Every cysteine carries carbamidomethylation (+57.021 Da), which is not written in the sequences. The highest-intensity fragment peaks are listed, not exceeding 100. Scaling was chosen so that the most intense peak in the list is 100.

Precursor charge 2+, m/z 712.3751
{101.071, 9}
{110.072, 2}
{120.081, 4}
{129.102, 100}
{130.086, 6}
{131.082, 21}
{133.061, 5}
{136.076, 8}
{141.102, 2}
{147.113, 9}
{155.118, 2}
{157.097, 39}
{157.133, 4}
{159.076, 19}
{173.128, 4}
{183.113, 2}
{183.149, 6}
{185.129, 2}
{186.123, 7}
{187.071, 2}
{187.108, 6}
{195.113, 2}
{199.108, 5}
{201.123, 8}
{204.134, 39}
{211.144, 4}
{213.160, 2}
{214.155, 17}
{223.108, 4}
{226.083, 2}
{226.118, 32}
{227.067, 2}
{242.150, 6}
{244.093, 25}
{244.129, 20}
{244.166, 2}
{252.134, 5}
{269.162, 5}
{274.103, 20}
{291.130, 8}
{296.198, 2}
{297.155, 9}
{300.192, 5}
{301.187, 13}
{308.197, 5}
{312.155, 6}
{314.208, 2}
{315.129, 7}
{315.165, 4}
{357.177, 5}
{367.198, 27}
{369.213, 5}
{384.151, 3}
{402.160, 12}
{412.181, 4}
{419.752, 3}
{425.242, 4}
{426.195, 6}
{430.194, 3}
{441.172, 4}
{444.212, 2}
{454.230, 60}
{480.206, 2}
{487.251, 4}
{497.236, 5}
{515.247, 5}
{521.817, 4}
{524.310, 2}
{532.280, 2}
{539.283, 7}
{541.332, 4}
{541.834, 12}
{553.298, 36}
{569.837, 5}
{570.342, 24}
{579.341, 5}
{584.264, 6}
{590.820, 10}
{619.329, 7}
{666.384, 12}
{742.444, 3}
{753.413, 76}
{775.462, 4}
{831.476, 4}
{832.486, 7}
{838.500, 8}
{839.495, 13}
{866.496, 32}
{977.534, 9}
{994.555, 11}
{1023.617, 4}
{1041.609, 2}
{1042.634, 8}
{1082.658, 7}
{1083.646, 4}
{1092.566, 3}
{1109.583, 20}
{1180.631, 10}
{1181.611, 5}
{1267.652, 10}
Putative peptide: GVSADQISIVSYGK, probability 99%
Mods: none
Elemental formula: C62H102N16O22
Monoisotopic mass: 1422.7355 Da
Bond coverage: 12 of 13
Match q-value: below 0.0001
Residues whose order the peaks leave open: G1-V2
Peak identities:
m/z 147.113: y1
m/z 204.134: y2
m/z 367.198: y3
m/z 454.230: y4
m/z 553.298: y5
m/z 666.384: y6
m/z 753.413: y7
m/z 866.496: y8
m/z 994.555: y9
m/z 1109.583: y10
m/z 1180.631: y11
m/z 590.820: y11++
m/z 1267.652: y12
m/z 157.097: b2
m/z 244.129: b3
m/z 315.165: b4
m/z 430.194: b5
m/z 130.086: y1-NH3
m/z 186.123: y2-H2O
m/z 187.108: y2-NH3
m/z 425.242: y8-NH3++
m/z 977.534: y9-NH3
m/z 1092.566: y10-NH3
m/z 226.118: b3-H2O
m/z 297.155: b4-H2O
m/z 412.181: b5-H2O
m/z 129.102: a2
m/z 131.082: internal SA-CO
m/z 159.076: internal SA
m/z 173.128: internal IS-CO
m/z 183.113: internal IS-H2O
m/z 187.071: internal AD
m/z 201.123: internal IS
m/z 213.160: internal IV
m/z 214.155: internal QI-CO
m/z 242.150: internal QI
m/z 244.093: internal DQ
m/z 274.103: internal SAD
m/z 296.198: internal ISI-H2O
m/z 300.192: internal SIV
m/z 314.208: internal ISI
m/z 315.129: internal ADQ
m/z 357.177: internal DQI
m/z 402.160: internal SADQ
m/z 444.212: internal DQIS
m/z 101.071: immonium Q
m/z 136.076: immonium Y

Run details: Peptides were generated by digestion with trypsin. The peptide ions were fragmented by HCD; the mass spectrometer was Q Exactive HF.